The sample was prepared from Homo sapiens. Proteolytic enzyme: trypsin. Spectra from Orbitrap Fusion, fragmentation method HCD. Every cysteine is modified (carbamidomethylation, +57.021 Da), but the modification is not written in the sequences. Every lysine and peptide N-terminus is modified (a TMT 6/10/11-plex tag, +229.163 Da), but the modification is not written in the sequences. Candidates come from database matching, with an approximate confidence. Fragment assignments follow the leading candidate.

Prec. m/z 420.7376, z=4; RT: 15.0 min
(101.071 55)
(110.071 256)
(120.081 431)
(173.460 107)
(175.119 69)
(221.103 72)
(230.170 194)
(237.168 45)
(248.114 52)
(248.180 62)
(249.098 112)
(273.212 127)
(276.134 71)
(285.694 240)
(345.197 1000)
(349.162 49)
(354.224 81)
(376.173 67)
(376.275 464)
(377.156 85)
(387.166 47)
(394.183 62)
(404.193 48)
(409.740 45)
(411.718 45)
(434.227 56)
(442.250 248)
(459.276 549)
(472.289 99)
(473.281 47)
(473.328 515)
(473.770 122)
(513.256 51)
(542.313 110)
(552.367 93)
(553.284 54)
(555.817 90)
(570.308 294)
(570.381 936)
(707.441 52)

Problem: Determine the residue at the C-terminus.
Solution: The residue is lysine (K).

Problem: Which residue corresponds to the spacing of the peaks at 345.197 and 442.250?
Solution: Subtraction gives 97.053, which matches the residue mass of proline (P) (97.053).

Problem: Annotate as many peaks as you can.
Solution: y1 +K at 376.275; y2 +P at 473.328; y2(2+) at 237.168; y3 +P at 570.381; y3(2+) at 285.694; y4 +H at 707.441; y4(2+) at 354.224; y7(2+) +FQQ at 555.817; b1 +D at 345.197; b2 +P at 442.250; b3 +Q at 570.308; y3-H2O at 552.367; y5-NH3(2+) at 409.740; y6-NH3(2+) at 473.770; b3-NH3 at 553.284; a3 at 542.313; internal QF at 276.134; internal QQH at 394.183; internal QFQ at 404.193; immonium Q at 101.071; immonium H at 110.071; immonium F at 120.081; cleaved tag at 230.170

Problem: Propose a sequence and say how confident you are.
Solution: DPQFQQHPPK (prob. 99%)

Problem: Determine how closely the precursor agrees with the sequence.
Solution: The theoretical value, m/z 420.7372, yields a relative error of +1.0 ppm.

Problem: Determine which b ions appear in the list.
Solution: b1, b2 and b3.

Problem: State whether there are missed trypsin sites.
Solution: No missed cleavages.